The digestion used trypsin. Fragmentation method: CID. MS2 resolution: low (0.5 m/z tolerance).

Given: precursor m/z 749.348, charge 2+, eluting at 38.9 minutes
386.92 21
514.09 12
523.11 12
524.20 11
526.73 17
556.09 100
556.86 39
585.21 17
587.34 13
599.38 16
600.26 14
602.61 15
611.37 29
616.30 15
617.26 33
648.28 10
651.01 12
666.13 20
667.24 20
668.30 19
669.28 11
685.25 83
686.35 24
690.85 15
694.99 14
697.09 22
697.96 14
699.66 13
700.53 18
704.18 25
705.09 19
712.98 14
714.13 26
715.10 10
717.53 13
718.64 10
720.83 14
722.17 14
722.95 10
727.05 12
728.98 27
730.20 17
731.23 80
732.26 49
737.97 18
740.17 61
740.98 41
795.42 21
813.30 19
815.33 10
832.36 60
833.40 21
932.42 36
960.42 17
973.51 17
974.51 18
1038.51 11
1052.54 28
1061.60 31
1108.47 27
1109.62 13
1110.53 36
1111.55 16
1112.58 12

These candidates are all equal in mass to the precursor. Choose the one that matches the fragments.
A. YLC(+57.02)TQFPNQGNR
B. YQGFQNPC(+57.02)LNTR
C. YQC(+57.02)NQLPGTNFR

The answer is A. b and y ion matches: 8 for A, 3 for B and 3 for C.

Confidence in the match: 99%
Annotated peaks: 685.25 y6, 740.17 precursor-18^2+, 832.36 y7, 1061.60 y9, 611.37 y10^2+, 686.35 y6 isotope, 833.40 y7 isotope, 666.13 b5, 813.30 b6, 960.42 y8, 648.28 b5-18, 815.33 y7-17